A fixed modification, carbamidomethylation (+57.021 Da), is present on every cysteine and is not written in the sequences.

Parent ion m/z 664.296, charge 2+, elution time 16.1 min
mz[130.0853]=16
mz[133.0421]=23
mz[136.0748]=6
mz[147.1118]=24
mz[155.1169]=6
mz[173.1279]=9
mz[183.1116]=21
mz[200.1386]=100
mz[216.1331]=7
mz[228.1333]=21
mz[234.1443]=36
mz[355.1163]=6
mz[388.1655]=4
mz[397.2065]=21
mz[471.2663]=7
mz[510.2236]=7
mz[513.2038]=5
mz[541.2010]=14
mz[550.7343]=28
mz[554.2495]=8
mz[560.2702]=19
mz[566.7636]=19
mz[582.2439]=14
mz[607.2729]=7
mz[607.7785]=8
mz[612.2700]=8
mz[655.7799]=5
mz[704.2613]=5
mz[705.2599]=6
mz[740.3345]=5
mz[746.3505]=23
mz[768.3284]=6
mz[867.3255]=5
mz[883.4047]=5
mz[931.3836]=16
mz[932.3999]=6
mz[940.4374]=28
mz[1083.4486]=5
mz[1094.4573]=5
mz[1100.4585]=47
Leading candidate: NLCGHWYYSK - almost certain
Calculated monoisotopic mass: 1326.5815 Da
Backbone bonds with an ion: 9 of 9
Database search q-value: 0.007
Protein: ADAMTS-like protein 2 (Adamtsl2, Q7TSK7)
Species: Mus musculus
Measured neutral mass: 1326.577 Da
Residues the ladder does not order: none
Fragment annotation: 200.1386 is a2+, 1100.4585 is y8+, 234.1443 is y2+, 940.4374 is y7+, 550.7343 is y8++, 147.1118 is y1+, 746.3505 is y5+, 133.0421 is imm C(cam), 228.1333 is b2+, 397.2065 is y3+, 560.2702 is y4+, 130.0853 is y1-NH3+, 931.3836 is b7+, 582.2439 is b5+, 607.7785 is y9++ isotope, 554.2495 is a5+, 607.2729 is y9++, 216.1331 is y2-H2O+, 136.0748 is imm Y, 768.3284 is b6+, 355.1163 is int(CGH), 883.4047 is y6+, 655.7799 is precursor-NH3++, 1094.4573 is b8+, 388.1655 is b3+

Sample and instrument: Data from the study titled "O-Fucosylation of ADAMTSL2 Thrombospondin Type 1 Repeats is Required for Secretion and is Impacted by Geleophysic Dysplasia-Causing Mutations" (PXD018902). Biological source: Mus musculus. Sample details: strain: HEK293T (expression host); material: purified recombinant ADAMTSL2-Myc-6xHis protein. Enzymatic digestion was performed using trypsin. Tandem mass spectra were obtained on Q Exactive by means of HCD fragmentation.